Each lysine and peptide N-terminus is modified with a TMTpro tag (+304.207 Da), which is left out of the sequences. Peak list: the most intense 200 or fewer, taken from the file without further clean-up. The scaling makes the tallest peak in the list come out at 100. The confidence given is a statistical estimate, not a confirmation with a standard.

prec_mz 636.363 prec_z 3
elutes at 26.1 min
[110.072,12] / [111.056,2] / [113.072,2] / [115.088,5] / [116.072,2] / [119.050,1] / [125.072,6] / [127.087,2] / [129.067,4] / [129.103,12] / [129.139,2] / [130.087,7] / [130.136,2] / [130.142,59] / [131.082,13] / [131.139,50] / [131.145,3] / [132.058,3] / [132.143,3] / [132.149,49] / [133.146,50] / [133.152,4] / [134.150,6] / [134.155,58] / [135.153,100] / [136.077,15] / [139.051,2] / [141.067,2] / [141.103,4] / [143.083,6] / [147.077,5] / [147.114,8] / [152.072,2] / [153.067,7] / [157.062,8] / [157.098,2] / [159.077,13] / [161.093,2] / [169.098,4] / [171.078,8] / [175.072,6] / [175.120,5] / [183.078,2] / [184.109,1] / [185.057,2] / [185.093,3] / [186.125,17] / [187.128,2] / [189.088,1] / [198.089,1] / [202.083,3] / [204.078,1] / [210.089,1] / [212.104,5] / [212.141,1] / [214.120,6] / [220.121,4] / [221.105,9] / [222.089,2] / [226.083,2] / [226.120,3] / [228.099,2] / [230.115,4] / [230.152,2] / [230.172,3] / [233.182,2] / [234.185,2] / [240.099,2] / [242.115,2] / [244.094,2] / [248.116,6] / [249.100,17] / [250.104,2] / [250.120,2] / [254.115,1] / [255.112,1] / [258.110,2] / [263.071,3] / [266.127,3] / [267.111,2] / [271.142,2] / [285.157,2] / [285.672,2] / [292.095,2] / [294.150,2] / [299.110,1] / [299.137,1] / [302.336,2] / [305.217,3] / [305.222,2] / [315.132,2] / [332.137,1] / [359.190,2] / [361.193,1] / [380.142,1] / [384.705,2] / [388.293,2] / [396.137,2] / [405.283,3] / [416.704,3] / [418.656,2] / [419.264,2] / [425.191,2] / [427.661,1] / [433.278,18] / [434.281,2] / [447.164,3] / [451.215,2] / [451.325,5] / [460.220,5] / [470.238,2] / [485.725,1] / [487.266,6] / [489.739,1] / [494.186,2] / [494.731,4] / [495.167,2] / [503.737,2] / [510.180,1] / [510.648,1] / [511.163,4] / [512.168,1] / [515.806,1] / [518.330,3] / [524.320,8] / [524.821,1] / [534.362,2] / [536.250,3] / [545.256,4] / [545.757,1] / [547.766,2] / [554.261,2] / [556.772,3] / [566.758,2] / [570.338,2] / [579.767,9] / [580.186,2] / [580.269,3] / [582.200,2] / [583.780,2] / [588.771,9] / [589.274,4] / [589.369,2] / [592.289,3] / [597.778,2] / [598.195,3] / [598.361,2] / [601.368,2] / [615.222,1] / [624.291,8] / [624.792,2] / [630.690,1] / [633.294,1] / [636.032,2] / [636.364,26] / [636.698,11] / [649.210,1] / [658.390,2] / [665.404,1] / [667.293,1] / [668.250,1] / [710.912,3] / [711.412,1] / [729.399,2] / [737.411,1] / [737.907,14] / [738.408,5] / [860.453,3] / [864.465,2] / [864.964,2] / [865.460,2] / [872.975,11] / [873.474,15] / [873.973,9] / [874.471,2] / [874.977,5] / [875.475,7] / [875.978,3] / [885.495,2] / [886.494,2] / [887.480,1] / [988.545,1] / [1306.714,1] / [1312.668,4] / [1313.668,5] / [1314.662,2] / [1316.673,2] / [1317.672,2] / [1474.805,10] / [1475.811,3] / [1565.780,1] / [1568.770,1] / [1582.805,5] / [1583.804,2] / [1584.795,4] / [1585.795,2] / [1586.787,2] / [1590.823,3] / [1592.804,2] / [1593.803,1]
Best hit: unknown

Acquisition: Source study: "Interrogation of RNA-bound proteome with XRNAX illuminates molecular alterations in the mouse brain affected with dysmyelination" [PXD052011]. The biological material was derived from Mus musculus. Sample details: material: whole brain. Peptides were produced with trypsin as the protease. Fragmentation by HCD; spectra measured on Q Exactive HF-X.